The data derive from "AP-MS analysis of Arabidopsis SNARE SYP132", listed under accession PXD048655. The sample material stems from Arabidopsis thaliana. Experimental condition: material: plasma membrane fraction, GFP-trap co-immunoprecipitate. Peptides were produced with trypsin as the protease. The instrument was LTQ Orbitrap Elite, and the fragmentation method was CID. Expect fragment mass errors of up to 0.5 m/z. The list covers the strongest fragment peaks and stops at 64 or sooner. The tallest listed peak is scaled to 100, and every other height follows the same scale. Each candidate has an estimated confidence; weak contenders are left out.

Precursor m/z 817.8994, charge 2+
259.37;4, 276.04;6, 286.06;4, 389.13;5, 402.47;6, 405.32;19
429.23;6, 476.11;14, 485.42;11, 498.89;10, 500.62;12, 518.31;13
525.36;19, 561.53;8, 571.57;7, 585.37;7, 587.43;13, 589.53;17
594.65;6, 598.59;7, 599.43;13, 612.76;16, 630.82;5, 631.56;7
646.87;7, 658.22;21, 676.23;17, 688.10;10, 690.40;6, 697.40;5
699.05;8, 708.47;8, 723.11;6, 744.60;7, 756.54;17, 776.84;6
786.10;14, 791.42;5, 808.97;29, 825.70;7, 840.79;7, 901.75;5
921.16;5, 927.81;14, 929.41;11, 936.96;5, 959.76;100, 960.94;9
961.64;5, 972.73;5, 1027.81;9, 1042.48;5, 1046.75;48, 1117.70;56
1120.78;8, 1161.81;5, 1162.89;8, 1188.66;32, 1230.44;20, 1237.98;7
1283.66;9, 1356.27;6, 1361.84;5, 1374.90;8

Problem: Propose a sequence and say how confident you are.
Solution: {"LM(ox)ADAASPAC(cam)ILETR": 0.99}

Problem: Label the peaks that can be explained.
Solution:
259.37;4 y2-17, 276.04;6 ?, 286.06;4 ?, 389.13;5 ?, 402.47;6 ?, 405.32;19 y3
429.23;6 b4-18, 476.11;14 ?, 485.42;11 ?, 498.89;10 ?, 500.62;12 ?, 518.31;13 b5 or y4
525.36;19 ?, 561.53;8 a6, 571.57;7 ?, 585.37;7 ?, 587.43;13 ?, 589.53;17 b6
594.65;6 ?, 598.59;7 ?, 599.43;13 ?, 612.76;16 ?, 630.82;5 ?, 631.56;7 y5
646.87;7 ?, 658.22;21 ?, 676.23;17 b7, 688.10;10 y13^2, 690.40;6 ?, 697.40;5 ?
699.05;8 ?, 708.47;8 ?, 723.11;6 ?, 744.60;7 ?, 756.54;17 ?, 776.84;6 ?
786.10;14 ?, 791.42;5 y6, 808.97;29 p-18^2, 825.70;7 ?, 840.79;7 ?, 901.75;5 ?
921.16;5 ?, 927.81;14 ?, 929.41;11 ?, 936.96;5 ?, 959.76;100 y8, 960.94;9 y8+i
961.64;5 ?, 972.73;5 ?, 1027.81;9 ?, 1042.48;5 ?, 1046.75;48 y9, 1117.70;56 y10
1120.78;8 ?, 1161.81;5 ?, 1162.89;8 ?, 1188.66;32 y11, 1230.44;20 ?, 1237.98;7 ?
1283.66;9 ?, 1356.27;6 ?, 1361.84;5 ?, 1374.90;8 y13

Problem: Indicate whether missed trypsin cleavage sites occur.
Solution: Zero missed sites.

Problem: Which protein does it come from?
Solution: Nicotinate-nucleotide pyrophosphorylase [carboxylating], chloroplastic (QPT, Q9ZU32), residues 157 to 171 (shared; other genes: 1).

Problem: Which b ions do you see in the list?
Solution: b6 and b7.